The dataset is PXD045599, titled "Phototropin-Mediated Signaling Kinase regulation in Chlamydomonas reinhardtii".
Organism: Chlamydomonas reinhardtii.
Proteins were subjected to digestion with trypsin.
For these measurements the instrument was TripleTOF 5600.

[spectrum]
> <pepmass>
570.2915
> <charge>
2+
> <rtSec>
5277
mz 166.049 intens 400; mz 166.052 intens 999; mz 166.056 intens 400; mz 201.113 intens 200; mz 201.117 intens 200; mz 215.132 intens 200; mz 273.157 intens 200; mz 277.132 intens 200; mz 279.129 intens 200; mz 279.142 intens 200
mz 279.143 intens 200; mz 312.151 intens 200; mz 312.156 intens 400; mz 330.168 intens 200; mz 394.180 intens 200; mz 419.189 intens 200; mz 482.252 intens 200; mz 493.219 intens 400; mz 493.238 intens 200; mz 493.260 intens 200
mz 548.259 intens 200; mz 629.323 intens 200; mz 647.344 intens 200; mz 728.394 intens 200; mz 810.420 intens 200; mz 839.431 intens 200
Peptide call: EVTLGFVDLM[+15.9949] (moderate)
Measured neutral mass: 1138.568 Da
Identified fragments:
  166.052 y1
  279.142 y2
  312.156 b3-H2O
  330.168 b3
  482.252 b5-H2O
  493.238 y4
  629.323 b6-H2O
  647.344 b6
  728.394 b7-H2O
  810.420 y7